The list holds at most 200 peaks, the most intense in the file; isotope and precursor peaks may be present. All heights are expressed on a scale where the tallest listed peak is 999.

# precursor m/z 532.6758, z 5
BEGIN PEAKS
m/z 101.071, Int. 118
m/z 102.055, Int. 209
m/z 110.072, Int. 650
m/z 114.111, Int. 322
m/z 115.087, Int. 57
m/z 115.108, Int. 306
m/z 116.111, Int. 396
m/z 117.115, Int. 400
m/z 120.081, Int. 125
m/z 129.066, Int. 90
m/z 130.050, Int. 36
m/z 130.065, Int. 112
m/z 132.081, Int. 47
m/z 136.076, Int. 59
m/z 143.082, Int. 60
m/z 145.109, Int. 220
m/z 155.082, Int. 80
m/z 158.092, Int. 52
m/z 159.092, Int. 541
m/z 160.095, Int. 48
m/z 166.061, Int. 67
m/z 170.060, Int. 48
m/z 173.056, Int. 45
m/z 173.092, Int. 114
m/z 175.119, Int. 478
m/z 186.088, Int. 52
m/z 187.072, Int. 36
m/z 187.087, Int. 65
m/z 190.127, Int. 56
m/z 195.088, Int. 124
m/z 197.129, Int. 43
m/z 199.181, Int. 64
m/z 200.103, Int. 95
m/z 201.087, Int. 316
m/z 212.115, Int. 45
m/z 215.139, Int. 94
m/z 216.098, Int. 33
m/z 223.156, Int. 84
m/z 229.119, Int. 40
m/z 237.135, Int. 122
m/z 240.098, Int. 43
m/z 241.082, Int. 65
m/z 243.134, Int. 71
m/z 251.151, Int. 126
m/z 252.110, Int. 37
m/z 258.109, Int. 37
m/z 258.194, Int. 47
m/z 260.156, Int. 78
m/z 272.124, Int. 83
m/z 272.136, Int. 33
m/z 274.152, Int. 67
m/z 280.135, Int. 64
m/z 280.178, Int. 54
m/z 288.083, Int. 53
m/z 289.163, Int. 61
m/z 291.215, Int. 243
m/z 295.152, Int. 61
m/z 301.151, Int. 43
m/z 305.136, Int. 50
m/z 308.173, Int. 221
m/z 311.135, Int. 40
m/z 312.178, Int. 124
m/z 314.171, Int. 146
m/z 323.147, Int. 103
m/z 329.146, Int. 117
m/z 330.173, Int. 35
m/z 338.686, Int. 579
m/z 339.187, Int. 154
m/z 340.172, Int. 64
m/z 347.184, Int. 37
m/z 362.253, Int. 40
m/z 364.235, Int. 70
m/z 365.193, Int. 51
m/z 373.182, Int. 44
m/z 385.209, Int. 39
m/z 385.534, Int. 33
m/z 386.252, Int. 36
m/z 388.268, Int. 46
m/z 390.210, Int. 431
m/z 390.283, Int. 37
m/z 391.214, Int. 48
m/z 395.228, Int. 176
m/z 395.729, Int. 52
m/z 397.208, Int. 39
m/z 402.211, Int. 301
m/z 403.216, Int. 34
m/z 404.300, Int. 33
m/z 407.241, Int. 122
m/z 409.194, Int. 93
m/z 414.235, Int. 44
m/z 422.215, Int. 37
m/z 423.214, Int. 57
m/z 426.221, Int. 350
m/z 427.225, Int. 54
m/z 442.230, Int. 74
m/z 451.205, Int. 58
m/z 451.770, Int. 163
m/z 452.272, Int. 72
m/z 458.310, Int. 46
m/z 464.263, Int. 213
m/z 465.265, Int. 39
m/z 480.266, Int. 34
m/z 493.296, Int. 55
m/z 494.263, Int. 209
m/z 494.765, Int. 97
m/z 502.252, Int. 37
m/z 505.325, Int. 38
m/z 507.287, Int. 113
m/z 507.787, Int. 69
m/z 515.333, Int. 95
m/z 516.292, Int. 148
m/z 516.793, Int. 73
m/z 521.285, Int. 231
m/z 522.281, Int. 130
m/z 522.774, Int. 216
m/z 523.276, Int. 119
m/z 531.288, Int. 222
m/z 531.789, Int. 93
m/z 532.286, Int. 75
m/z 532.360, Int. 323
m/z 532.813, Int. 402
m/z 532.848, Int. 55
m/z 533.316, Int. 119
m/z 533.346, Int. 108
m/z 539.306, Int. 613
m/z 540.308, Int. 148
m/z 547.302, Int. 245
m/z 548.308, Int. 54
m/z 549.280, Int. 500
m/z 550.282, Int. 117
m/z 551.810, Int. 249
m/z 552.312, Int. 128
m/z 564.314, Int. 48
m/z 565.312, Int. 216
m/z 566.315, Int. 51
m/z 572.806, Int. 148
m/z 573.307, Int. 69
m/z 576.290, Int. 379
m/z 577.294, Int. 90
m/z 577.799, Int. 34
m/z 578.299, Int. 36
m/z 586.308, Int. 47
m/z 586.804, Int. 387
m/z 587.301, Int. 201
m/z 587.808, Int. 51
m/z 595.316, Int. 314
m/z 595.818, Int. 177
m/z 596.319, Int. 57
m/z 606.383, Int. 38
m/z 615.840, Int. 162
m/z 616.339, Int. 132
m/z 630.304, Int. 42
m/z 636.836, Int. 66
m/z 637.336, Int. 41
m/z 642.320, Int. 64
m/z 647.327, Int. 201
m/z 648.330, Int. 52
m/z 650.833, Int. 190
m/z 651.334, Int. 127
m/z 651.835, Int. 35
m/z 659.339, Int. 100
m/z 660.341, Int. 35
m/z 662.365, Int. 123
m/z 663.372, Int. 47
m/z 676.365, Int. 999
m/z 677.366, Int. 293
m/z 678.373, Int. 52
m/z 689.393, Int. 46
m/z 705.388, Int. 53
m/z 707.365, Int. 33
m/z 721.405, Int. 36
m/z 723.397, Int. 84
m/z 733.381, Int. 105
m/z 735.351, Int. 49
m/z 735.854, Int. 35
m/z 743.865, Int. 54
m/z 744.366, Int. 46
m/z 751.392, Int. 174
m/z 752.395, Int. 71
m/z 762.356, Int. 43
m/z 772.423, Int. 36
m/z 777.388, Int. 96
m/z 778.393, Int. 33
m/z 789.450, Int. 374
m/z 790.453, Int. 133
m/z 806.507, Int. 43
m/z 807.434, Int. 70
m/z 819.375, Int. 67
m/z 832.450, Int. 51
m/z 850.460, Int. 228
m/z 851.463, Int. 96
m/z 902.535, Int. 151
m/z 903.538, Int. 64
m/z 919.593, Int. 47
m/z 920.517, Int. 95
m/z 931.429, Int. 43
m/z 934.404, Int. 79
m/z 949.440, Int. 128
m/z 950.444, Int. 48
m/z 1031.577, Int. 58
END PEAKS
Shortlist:
1. [iTRAQ4plex]-YVGTWVHGQQEGAAELIHLNHR: 99%
Molecular formula: C116[13C]3H179N36[15N]O33 | Calculated mass: 2658.3537 Da | Bonds covered: 21 of 21 | Source protein: Radial spoke head 1 homolog (Rsph1, Q8VIG3) | Location: 137-158 | Organism: Mus musculus | Order not fixed by the main ion series: none
Peaks accounted for: 676.365 y(5); 110.072 immonium H; 539.306 y(4); 338.686 y(5)^2; 159.092 immonium W; 175.119 y(1); 117.115 reporter ion; 116.111 reporter ion; 586.804 b(9)^2; 789.450 y(6); 426.221 y(3); 114.111 reporter ion; 201.087 internal-AE; 115.108 reporter ion; 677.366 y(5) M+1; 551.810 y(9)^2; 547.302 b(4)-H2O; 850.460 b(6); 308.173 b(1); 145.109 intact tag; 522.774 b(8)^2; 565.312 b(4); 464.263 b(3); 102.055 immonium E; 494.263 b(7)^2; 587.301 b(9)^2 M+1; 650.833 b(10)^2; 395.228 y(6)^2; 751.392 b(5); 451.770 y(7)^2; 615.840 y(11)^2; 339.187 y(5)^2 M+1; 902.535 y(7); 516.292 y(8)^2; 540.308 y(4) M+1; 314.171 internal-AEL; 790.453 y(6) M+1; 616.339 y(11)^2 M+1; 522.281 y(4)-NH3; 552.312 y(9)^2 M+1; 651.334 b(10)^2 M+1; 251.151 internal-IH; 312.178 y(2); 195.088 internal-HG; 407.241 b(2); 237.135 internal-VH; 523.276 b(8)^2 M+1; 101.071 immonium Q; 329.146 internal-EGAA; 173.092 internal-AE-CO; 507.287 y(8)-H2O^2; 733.381 b(5)-H2O; 323.147 internal-HGQ; 659.339 y(5)-NH3; 494.765 b(7)^2 M+1; 851.463 b(6) M+1; 200.103 internal-GAA; 215.139 internal-EL-CO; 409.194 y(3)-NH3; 129.066 internal-GA; 723.397 a(5); 223.156 internal-IH-CO; 272.124 internal-AAE; 516.793 y(8)^2 M+1; 452.272 y(7)^2 M+1; 752.395 b(5) M+1; 243.134 internal-EL; 364.235 internal-LIH; 507.787 y(8)-H2O^2 M+1; 903.538 y(7) M+1; 642.320 b(10)-NH3^2; 295.152 y(2)-NH3; 143.082 internal-AA; 136.076 immonium Y; 1031.577 y(8); 451.205 internal-HGQQ; 115.087 internal-AA-CO; 423.214 internal-WVH; 548.308 b(4)-H2O M+1; 743.865 b(12)^2; 427.225 y(3) M+1; 280.178 a(1); 186.088 internal-GQ; 678.373 y(5) M+2; 395.729 y(6)^2 M+1; 158.092 y(1)-NH3; 365.193 internal-HLN; 587.808 b(9)^2 M+2; 832.450 b(6)-H2O; 566.315 b(4) M+1; 735.351 b(12)-NH3^2; 160.095 immonium W M+1; 744.366 b(12)^2 M+1; 240.098 internal-QE-H2O; 465.265 b(3) M+1; 385.209 internal-AAEL; 422.215 internal-VHGQ; 502.252 internal-HLNH; 258.109 internal-QE; 252.110 internal-NH; 772.423 y(6)-NH3; 187.072 internal-EG; 660.341 y(5)-NH3 M+1; 651.835 b(10)^2 M+2; 330.173 y(5)-NH3^2; 735.854 b(12)-NH3^2 M+1

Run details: Sample origin: Mus musculus. Sample details: material: sperm; itraq mix: Cmtm4 knockout and wild type. Proteins were digested with trypsin. MS/MS acquired on Q Exactive.